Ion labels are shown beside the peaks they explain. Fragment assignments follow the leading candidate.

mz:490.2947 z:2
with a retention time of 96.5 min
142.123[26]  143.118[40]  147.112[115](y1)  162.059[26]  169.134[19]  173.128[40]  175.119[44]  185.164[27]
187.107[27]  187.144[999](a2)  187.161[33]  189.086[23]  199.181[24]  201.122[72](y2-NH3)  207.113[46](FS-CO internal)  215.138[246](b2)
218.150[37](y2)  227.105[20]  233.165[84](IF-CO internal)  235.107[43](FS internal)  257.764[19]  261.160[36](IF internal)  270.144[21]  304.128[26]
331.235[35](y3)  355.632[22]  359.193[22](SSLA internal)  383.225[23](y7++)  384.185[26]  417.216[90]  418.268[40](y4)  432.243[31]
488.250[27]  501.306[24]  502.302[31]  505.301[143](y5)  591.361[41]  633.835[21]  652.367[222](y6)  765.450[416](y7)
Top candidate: TIIFSSLAK [0.99]
Calculated monoisotopic mass: 978.5750 Da
Precursor mass error: -0.1 ppm
Backbone bonds with an ion: 7 of 8
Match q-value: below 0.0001
Protein match: Protein-glutamate methylesterase/protein-glutamine glutaminase (cheB, P62635)
Taxon: Bdellovibrio bacteriovorus
Residues whose order the peaks leave open: T1-I2

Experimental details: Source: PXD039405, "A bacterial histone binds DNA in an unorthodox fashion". The sample: organism: Bdellovibrio bacteriovorus; material: cells; extract: whole cell extract; method: Q Exactive, HCD, 120 min gradient. The proteins had been digested by trypsin. Spectra were acquired by HCD fragmentation.